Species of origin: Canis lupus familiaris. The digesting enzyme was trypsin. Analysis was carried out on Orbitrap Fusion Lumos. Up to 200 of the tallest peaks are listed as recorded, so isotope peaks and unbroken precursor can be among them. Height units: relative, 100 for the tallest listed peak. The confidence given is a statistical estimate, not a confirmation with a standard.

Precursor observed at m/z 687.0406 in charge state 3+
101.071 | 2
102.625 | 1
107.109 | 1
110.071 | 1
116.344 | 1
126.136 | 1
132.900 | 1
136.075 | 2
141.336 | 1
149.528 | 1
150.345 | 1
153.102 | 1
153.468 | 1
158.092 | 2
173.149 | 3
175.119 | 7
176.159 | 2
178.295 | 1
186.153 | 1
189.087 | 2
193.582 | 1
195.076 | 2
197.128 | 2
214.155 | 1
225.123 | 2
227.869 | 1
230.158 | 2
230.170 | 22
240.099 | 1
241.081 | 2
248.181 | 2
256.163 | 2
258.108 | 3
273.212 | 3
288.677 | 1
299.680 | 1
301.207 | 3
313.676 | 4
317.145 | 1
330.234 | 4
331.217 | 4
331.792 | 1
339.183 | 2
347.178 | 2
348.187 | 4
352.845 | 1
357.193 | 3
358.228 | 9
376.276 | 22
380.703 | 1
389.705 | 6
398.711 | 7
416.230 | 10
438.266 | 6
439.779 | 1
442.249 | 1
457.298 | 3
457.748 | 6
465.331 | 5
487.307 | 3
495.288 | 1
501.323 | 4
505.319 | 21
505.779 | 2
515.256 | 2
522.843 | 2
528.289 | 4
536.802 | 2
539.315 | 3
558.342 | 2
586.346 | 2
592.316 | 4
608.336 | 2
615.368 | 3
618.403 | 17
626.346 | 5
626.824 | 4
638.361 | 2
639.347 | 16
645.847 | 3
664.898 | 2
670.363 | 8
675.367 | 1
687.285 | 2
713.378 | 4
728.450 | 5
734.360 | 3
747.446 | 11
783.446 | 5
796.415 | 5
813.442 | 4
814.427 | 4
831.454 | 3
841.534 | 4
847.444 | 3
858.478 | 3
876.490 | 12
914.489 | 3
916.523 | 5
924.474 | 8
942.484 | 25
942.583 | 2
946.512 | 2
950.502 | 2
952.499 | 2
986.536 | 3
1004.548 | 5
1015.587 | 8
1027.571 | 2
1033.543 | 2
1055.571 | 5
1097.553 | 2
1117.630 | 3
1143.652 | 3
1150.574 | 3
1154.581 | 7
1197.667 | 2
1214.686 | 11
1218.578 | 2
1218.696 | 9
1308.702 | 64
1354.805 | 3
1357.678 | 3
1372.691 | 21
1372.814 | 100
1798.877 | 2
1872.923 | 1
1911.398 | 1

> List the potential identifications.
#1 [TMT6plex]-AHTSSTQLQEELEK[TMT6plex] [0.99]

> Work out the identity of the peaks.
[(942.484, "b7"), (230.170, "tag ion"), (376.276, "y1"), (505.319, "y2"), (618.403, "y3"), (876.490, "y5"), (747.446, "y4"), (924.474, "b7-H2O"), (398.711, "b6-H2O(2+)"), (438.266, "b2"), (1004.548, "y6"), (626.346, "b4"), (1055.571, "b8"), (796.415, "b6-H2O"), (814.427, "b6"), (348.187, "b5-H2O(2+)"), (713.378, "b5"), (592.316, "b9(2+)"), (528.289, "b8(2+)"), (313.676, "b4(2+)"), (858.478, "y5-H2O"), (357.193, "b5(2+)"), (1117.630, "y7"), (487.307, "y2-H2O"), (914.489, "a7"), (301.207, "b1"), (273.212, "a1"), (539.315, "b3"), (986.536, "y6-H2O"), (608.336, "b4-H2O"), (101.071, "immonium Q"), (1027.571, "a8"), (317.145, "internal STQ"), (126.136, "tag reporter"), (110.071, "immonium H")]

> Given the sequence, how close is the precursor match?
The expected m/z is 687.0406, making the error 0.0 ppm.

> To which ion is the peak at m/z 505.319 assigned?
The peak at m/z 505.319 comes from y2, that is, the last 2 residues (EK), charge 1+.